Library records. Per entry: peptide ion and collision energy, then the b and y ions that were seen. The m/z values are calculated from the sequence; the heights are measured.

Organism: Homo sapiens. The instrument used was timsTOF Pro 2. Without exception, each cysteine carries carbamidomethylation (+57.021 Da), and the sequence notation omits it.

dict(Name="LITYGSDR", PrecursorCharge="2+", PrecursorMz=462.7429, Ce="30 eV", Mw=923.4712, productMz=[290.146, 377.178, 434.199, 491.286, 597.263, 698.310, 811.394], I=[17, 23, 33, 3, 24, 100, 20], label=["y2+", "y3+", "y4+", "b4+", "y5+", "y6+", "y7+"])

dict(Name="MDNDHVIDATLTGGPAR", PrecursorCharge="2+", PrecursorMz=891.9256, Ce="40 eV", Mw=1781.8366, productMz=[361.118, 457.252, 558.299, 613.203, 712.272, 772.431, 825.356, 843.468, 940.383, 958.495, 1071.579, 1170.648], I=[53, 56, 64, 100, 52, 49, 46, 30, 15, 46, 43, 17], label=["b3+", "y5+", "y6+", "b5+", "b6+", "y8+", "b7+", "y9+", "b8+", "y10+", "y11+", "y12+"])

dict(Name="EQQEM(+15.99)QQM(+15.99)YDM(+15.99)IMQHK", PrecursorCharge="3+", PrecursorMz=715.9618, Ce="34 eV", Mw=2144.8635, productMz=[284.172, 459.712, 543.271, 614.762, 656.355, 678.791, 803.390, 816.338, 880.859, 918.362, 918.417, 944.888, 1081.480], I=[33, 84, 72, 80, 40, 83, 60, 100, 61, 49, 60, 66, 35], label=["y2+", "y7++", "y4+", "y9++", "y5+", "y10++", "y6+", "y12++", "y13++", "b7+", "y7+", "y14++", "y8+"])

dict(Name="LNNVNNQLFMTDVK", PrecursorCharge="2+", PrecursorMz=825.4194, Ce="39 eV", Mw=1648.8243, productMz=[342.177, 462.256, 740.365, 797.390, 853.449, 981.507, 1209.593], I=[63, 93, 68, 100, 47, 52, 58], label=["b3+", "y4+", "y6+", "b7+", "y7+", "y8+", "y10+"])

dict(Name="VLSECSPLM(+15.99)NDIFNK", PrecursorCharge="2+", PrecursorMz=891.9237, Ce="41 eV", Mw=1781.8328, productMz=[300.192, 408.224, 521.308, 589.265, 636.335, 676.297, 750.378, 773.350, 886.434, 897.413, 1107.550, 1194.582, 1354.613, 1375.623], I=[36, 62, 58, 52, 40, 46, 99, 71, 47, 100, 21, 13, 57, 61], label=["b3+", "y3+", "y4+", "b5+", "y5+", "b6+", "y6+", "b7+", "b8+", "y7+", "y9+", "y10+", "y11+", "b12+"])

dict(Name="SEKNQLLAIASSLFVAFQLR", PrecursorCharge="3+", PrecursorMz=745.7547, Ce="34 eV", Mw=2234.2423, productMz=[407.227, 499.287, 534.806, 563.330, 634.367, 678.380, 733.436, 751.914, 880.504, 884.484, 910.501, 1167.652, 1355.753], I=[55, 25, 100, 37, 53, 73, 58, 21, 58, 57, 68, 42, 13], label=["b7++", "b9++", "b10++", "y4+", "y5+", "b13++", "y6+", "b14++", "y7+", "b8+", "b17++", "y10+", "b13+"])

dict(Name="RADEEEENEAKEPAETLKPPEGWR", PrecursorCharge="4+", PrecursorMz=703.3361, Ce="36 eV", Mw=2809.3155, productMz=[322.661, 343.172, 371.188, 418.220, 472.215, 487.197, 547.262, 551.718, 601.258, 644.315, 690.867, 715.805, 730.300, 741.368, 755.388, 764.332, 799.850, 819.436, 859.343, 869.463, 914.895, 919.476, 971.437, 973.386, 1035.485, 1083.595, 1102.428, 1173.465], I=[37, 58, 78, 73, 41, 58, 30, 33, 71, 100, 33, 47, 36, 84, 50, 42, 41, 44, 14, 19, 31, 32, 37, 32, 43, 24, 19, 45], label=["y5++", "b3+", "y6++", "y3+", "b4+", "b8++", "y4+", "b9++", "b5+", "y5+", "y12++", "b12++", "b6+", "y6+", "y13++", "b13++", "b14++", "y14++", "b7+", "y7+", "b16++", "y16++", "b17++", "b8+", "b18++", "y9+", "b9+", "b10+"])

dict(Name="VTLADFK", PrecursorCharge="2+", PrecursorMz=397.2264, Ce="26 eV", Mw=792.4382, productMz=[294.181, 409.208, 480.245, 500.271, 593.329, 694.377], I=[50, 34, 31, 41, 93, 100], label=["y2+", "y3+", "y4+", "b5+", "y5+", "y6+"])

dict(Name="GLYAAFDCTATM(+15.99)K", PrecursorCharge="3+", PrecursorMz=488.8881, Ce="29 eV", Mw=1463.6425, productMz=[294.148, 395.196, 405.213, 466.233, 476.250, 567.281, 727.311, 842.338, 989.407, 999.424, 1060.444], I=[52, 99, 100, 51, 66, 35, 50, 65, 25, 67, 40], label=["y2+", "y3+", "b4+", "y4+", "b5+", "y5+", "y6+", "y7+", "y8+", "b9+", "y9+"])

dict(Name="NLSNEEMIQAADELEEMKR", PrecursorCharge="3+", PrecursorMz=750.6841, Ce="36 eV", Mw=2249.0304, productMz=[558.252, 596.287, 660.317, 692.340, 716.859, 805.424, 968.443, 1011.959, 1059.478, 1120.530, 1130.515], I=[31, 62, 49, 44, 41, 42, 100, 30, 58, 20, 43], label=["b5+", "y10++", "y11++", "y5+", "y12++", "y6+", "y16++", "y17++", "b9+", "y9+", "b10+"])

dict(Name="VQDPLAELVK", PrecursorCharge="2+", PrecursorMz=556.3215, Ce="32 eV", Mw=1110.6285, productMz=[228.134, 343.161, 359.265, 488.308, 559.345, 672.429, 769.482, 884.509, 1012.567], I=[67, 86, 66, 70, 86, 76, 100, 83, 7], label=["b2+", "b3+", "y3+", "y4+", "y5+", "y6+", "y7+", "y8+", "y9+"])

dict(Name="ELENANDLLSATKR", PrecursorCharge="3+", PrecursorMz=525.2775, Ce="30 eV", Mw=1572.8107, productMz=[475.299, 509.288, 544.807, 557.257, 562.331, 601.828, 675.415, 786.326, 788.499, 899.411, 903.526, 1017.569], I=[25, 76, 68, 66, 65, 71, 100, 27, 34, 53, 32, 53], label=["y4+", "y9++", "y10++", "b5+", "y5+", "y11++", "y6+", "b7+", "y7+", "b8+", "y8+", "y9+"])

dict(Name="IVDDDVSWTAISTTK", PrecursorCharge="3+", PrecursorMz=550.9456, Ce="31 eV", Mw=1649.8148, productMz=[349.208, 436.240, 549.324, 558.241, 620.361, 657.309, 721.409], I=[72, 67, 88, 62, 52, 100, 57], label=["y3+", "y4+", "y5+", "b5+", "y6+", "b6+", "y7+"])

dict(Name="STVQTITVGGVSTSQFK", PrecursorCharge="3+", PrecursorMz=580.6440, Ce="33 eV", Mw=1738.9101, productMz=[294.181, 398.714, 416.214, 422.240, 509.272, 517.262, 610.320, 612.335, 630.346, 697.352, 731.393, 796.420, 830.462, 853.441, 887.483, 910.463, 944.505, 1009.531, 1110.579, 1231.653], I=[27, 56, 29, 39, 57, 51, 42, 37, 29, 100, 41, 10, 21, 53, 22, 45, 19, 25, 21, 22], label=["y2+", "y7++", "b4+", "y3+", "y4+", "b5+", "y5+", "y12++", "b6+", "y6+", "b7+", "y7+", "b8+", "y8+", "b9+", "y9+", "b10+", "y10+", "y11+", "b13+"])